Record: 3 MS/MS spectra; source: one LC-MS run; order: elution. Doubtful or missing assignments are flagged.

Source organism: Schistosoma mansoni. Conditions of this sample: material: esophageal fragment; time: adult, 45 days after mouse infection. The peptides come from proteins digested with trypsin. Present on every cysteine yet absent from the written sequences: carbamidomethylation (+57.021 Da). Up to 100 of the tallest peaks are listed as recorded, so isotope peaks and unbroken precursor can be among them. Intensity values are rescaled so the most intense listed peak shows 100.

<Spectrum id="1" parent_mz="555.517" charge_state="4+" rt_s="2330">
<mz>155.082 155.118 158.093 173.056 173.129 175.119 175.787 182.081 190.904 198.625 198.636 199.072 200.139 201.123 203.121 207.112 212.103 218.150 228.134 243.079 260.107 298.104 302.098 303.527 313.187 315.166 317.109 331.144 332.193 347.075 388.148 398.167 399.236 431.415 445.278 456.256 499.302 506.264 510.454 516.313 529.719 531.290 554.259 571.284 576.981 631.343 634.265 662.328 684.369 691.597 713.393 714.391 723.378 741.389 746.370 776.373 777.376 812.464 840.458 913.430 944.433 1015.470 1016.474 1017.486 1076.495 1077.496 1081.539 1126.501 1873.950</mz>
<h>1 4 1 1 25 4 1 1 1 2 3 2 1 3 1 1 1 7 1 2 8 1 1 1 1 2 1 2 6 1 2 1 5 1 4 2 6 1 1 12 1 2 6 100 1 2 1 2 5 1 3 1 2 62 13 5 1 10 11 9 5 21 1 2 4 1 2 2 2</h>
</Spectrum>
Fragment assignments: none
Leading candidate: no reliable match

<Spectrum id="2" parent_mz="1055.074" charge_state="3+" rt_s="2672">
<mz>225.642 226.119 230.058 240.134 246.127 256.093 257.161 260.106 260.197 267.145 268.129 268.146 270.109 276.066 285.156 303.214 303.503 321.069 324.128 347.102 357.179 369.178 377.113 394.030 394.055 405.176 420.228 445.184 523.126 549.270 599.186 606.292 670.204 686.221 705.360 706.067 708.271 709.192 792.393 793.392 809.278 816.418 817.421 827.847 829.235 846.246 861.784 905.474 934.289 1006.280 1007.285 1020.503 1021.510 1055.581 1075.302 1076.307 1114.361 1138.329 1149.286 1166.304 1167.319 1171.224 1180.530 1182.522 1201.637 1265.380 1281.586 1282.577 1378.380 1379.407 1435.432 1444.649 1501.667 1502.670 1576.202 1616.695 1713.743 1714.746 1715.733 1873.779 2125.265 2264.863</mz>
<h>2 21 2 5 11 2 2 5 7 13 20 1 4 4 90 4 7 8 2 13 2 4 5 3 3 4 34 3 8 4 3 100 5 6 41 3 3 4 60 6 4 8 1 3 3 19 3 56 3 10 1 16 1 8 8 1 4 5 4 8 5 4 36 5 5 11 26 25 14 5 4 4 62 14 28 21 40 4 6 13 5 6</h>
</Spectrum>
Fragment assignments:
* 260.20 = y2+ +IK
* 420.23 = y3+ +C
* 549.27 = y4+ +E
* 606.29 = y5+ +G
* 705.36 = y6+ +V
* 792.39 = y7+ +S
* 905.47 = y8+ +L
* 1020.50 = y9+ +D
* 1180.53 = y10+ +C
* 1281.59 = y11+ +T
* 1444.65 = y12+ +Y
* 1501.67 = y13+ +G
* 1616.70 = y14+ +N(+0.98)
* 1713.74 = y15+ +P
* 1873.78 = y16+ +C
* 285.16 = b3+ +NAV
* 445.18 = b4+ +C
* 267.15 = b3-H2O+
* 268.13 = b3-NH3+
* 257.16 = a3+
* 260.11 = VC internal
* 270.11 = PN(+0.98)G internal
* 276.07 = CD internal
* 321.07 = CC internal
* 324.13 = GEH internal
* 347.10 = GEC internal
* 377.11 = TCD internal
* 523.13 = CCSD internal
* 268.15 = b3-H2O+ isotope
* 793.39 = y7+ isotope
* 1021.51 = y9+ isotope
* 1502.67 = y13+ isotope
* 1714.75 = y15+ isotope
Leading candidate: NAVCCSDGEHCCPN(+0.98)GYTCDLSVGECIK [99%]
PTMs: deamidation on N14
Monoisotopic mass: 3162.1916 Da

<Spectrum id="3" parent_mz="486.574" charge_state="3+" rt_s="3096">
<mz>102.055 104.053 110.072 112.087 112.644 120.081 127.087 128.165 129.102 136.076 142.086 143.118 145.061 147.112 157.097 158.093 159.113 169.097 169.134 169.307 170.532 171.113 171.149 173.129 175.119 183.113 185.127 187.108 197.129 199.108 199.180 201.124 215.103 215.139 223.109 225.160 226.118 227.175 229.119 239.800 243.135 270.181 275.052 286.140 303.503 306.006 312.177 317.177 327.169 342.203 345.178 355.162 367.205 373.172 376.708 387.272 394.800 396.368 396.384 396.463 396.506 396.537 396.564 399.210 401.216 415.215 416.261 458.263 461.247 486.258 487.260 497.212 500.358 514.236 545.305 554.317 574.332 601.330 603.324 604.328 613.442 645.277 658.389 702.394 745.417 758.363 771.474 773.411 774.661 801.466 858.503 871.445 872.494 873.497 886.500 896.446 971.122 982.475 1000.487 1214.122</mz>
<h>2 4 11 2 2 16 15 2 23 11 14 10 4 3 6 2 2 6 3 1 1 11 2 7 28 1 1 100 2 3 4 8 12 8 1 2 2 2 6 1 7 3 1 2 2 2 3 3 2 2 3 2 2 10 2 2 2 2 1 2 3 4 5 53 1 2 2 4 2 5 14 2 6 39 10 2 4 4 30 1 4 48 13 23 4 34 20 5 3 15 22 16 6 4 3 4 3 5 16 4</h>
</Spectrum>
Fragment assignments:
* 175.12 = y1+ +R
* 312.18 = y2+ +H
* 399.21 = y3+ +S
* 514.24 = y4+ +N(+0.98)
* 645.28 = y5+ +M
* 758.36 = y6+ +L
* 871.45 = y7+ +L
* 1000.49 = y8+ +E
* 215.10 = b2+ +DV
* 158.09 = y1-NH3+
* 497.21 = y4-NH3+
* 982.48 = y8-H2O+
* 187.11 = a2+
* 129.10 = GV-CO internal
* 145.06 = SG internal
* 157.10 = GV internal
* 199.18 = LL-CO internal
* 201.12 = VE-CO internal
* 215.14 = EL-CO internal
* 227.18 = LL internal
* 229.12 = VE internal
* 243.14 = EL internal
* 286.14 = GVE internal
* 342.20 = VEL internal
* 373.17 = SGVE internal
* 487.26 = ELLM internal
* 102.06 = imm. E
* 104.05 = imm. M
* 110.07 = imm. H
* 112.09 = imm. R-NH3
Leading candidate: DVSGVELLMN(+0.98)SHR [99%]
PTMs: deamidation on N10
Monoisotopic mass: 1456.6980 Da